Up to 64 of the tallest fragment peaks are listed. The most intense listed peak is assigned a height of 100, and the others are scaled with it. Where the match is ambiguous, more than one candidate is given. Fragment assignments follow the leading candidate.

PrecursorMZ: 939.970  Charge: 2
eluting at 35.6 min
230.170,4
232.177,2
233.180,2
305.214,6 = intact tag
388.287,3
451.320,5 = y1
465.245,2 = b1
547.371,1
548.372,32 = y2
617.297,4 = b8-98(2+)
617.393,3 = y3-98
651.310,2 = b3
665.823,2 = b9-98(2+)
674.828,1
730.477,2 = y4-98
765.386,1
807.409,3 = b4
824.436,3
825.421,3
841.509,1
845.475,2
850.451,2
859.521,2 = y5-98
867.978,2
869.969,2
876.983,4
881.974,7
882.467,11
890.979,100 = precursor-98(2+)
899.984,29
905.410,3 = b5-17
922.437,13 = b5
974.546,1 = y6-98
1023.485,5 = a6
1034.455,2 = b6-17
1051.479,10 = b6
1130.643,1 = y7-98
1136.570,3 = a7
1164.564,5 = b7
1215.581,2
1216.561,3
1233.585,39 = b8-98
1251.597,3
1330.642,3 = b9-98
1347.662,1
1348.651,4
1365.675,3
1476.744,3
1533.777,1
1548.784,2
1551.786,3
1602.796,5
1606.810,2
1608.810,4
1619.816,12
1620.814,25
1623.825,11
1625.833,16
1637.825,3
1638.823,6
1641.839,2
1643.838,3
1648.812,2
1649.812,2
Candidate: [+304.2071]-C[+57.0215]GERDELS[+79.9663]PK[+304.2071] 99%
Modified residues: a TMTpro tag on the N-terminus, carbamidomethylation on C1, phosphorylation on S8 and a TMTpro tag on K10
Formula: C63[13C]14H130N17[15N]4O28PS
Theoretical neutral mass: 1877.9204 Da
Cleavages seen: 8 of 9
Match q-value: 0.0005
From protein: NGFI-A-binding protein 1 (NAB1, Q13506)
Location: 321-330

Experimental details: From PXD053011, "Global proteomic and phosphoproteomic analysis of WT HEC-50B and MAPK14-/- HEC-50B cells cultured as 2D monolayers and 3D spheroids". The sample was obtained from Homo sapiens. The sample: strain: HEC-50B; material: cells; time: 12 days culture; extract: phosphopeptides (Fe-NTA enrichment); mixed conditions: wild type and MAPK14 knockout, 2D monolayer and 3D spheroid; fraction: 2. Enzyme: trypsin. How were the spectra acquired? On Orbitrap Exploris 480, using HCD.